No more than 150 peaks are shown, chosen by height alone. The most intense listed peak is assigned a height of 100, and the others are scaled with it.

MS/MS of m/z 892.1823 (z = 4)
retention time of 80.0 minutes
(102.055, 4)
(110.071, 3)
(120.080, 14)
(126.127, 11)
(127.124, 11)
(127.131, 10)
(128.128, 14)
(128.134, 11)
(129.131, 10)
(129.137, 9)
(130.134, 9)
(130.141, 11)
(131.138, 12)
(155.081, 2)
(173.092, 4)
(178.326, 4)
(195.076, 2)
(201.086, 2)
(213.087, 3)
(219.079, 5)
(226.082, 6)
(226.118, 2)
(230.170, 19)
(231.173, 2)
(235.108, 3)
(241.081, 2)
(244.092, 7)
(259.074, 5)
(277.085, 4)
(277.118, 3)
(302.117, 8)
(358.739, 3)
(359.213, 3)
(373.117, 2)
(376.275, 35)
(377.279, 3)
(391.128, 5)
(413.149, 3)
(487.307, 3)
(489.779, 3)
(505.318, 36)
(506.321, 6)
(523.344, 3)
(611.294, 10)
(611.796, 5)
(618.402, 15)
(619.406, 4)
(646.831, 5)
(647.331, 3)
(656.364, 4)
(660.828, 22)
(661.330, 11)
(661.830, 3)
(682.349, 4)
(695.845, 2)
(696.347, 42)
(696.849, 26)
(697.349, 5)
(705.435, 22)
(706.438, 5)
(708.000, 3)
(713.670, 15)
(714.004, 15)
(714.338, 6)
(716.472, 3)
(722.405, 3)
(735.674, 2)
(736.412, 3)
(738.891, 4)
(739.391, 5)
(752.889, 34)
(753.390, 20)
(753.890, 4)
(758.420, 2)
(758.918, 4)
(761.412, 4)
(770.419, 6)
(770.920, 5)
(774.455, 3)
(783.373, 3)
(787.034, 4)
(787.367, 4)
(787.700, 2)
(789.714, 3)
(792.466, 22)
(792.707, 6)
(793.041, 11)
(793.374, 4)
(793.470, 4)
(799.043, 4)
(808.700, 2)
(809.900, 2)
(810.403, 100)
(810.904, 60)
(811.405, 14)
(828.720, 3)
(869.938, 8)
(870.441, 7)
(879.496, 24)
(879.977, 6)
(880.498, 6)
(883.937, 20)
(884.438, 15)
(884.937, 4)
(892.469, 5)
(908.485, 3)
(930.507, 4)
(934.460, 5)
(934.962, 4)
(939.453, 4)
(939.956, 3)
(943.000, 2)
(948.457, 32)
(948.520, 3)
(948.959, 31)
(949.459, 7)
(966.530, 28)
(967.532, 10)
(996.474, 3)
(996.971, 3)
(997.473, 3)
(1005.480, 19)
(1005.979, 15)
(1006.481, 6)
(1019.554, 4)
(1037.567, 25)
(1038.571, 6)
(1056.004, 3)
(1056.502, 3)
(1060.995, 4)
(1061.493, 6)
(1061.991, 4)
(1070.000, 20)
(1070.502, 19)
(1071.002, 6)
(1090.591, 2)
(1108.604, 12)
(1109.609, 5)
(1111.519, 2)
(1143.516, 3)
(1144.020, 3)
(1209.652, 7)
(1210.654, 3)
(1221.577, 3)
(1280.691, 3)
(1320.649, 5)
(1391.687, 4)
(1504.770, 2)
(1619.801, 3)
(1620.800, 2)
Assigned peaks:
102.055,Imm-E
120.080,Imm-F
126.127,tag reporter
127.124,tag reporter
127.131,tag reporter
128.128,tag reporter
128.134,tag reporter
129.131,tag reporter
129.137,tag reporter
130.134,tag reporter
130.141,tag reporter
131.138,tag reporter
155.081,internal-AT-18
173.092,internal-AT
219.079,internal-M[Oxidation]A
226.082,internal-EN-18
230.170,tag ion
231.173,tag ion 13C
244.092,internal-EN
259.074,internal-EM[Oxidation]-18
277.085,internal-EM[Oxidation]
277.118,internal-FE
358.739,b2^2+
359.213,b1
373.117,internal-NEM[Oxidation]-18
376.275,y1
377.279,y1 13C
391.128,internal-NEM[Oxidation]
487.307,y2-18
489.779,b4^2+
505.318,y2
506.321,y2 13C
611.294,b5^2+
611.796,b5^2+ 13C
618.402,y3
619.406,y3 13C
660.828,b6^2+
661.330,b6^2+ 13C
661.830,b6^2+ 13C2
696.347,b7^2+
696.849,b7^2+ 13C
697.349,b7^2+ 13C2
705.435,y4
706.438,y4 13C
716.472,b2
752.889,b8^2+
753.390,b8^2+ 13C
753.890,b8^2+ 13C2
774.455,y5-18
792.466,y5
810.403,b9^2+
810.904,b9^2+ 13C
811.405,b9^2+ 13C2
879.496,y6
880.498,y6 13C
883.937,b10^2+
884.438,b10^2+ 13C
884.937,b10^2+ 13C2
939.453,b11-18^2+
939.956,b11-18^2+ 13C
948.457,b11^2+
948.520,y7-18
948.959,b11^2+ 13C
949.459,b11^2+ 13C2
966.530,y7
967.532,y7 13C
996.474,b12-18^2+
996.971,b12-18^2+ 13C
997.473,b12-18^2+ 13C2
1005.480,b12^2+
1005.979,b12^2+ 13C
1006.481,b12^2+ 13C2
1019.554,y8-18
1037.567,y8
1038.571,y8 13C
1060.995,b13-18^2+
1061.493,b13-17^2+
1061.991,b13-17^2+ 13C
1070.000,b13^2+
1070.502,b13^2+ 13C
1071.002,b13^2+ 13C2
1090.591,y9-18
1108.604,y9
1109.609,y9 13C
1143.516,b14^2+
1144.020,b14^2+ 13C
1209.652,y10
1210.654,y10 13C
1221.577,b5
1280.691,y11
1320.649,b6
1391.687,b7
1504.770,b8
1619.801,b9
1620.800,b9 13C
First choice: [TMT6plex]-EK[TMT6plex]LC[Methylthio]Y[Phospho]VALDFENEM[Oxidation]ATAASSSSLEK[TMT6plex] (prob. 0.99)
Formula: C142[13C]12H249N31[15N]3O53PS3; Mass error: -1.3 ppm; Explained intensity: 82%; Backbone bonds with an ion: 23 of 24; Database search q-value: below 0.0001

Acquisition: Organism: Mus musculus. Sample conditions: strain: C57BL/6J; material: quadriceps muscle; extract: TiO2 phosphopeptide enrichment (acetyl-lysine flow-through); sex: female; mixed groups: young, aged, aged + Corylin, pooled reference. Enzyme: trypsin. Recorded on Orbitrap Fusion Lumos.